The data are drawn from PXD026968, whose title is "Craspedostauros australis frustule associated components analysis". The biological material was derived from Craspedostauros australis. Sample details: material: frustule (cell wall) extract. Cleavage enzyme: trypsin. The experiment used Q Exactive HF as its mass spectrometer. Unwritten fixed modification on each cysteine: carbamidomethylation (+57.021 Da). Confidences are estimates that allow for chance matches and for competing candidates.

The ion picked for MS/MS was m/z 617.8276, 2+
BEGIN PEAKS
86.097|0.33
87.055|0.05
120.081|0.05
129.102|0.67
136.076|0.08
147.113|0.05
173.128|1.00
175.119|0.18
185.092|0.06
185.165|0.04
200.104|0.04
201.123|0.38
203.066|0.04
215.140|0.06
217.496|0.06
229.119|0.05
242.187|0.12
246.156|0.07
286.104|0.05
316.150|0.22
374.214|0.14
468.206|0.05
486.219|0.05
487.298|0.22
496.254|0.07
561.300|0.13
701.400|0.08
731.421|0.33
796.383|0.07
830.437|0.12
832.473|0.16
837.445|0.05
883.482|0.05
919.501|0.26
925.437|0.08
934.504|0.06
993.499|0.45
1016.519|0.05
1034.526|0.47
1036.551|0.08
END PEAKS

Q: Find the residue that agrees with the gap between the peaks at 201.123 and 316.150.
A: Taking the difference yields 115.027, in agreement with aspartate (D), residue mass 115.027.

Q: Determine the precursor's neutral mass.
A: The neutral mass is 1233.641 Da, from (m/z − 1.00728) × 2.

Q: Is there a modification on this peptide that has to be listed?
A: No reportable modification.

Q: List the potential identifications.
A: SLDSTLMIQAR, 99%

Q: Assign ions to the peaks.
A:
* 86.097 = L/I immonium
* 173.128 = a2
* 175.119 = y1
* 200.104 = internal-QA
* 201.123 = b2
* 203.066 = internal-DS
* 215.140 = internal-TL
* 229.119 = internal-LD
* 246.156 = y2
* 316.150 = b3
* 374.214 = y3
* 486.219 = b5-H2O
* 487.298 = y4
* 731.421 = y6
* 832.473 = y7
* 919.501 = y8
* 1016.519 = y9-H2O
* 1034.526 = y9

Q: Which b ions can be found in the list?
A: b2 and b3.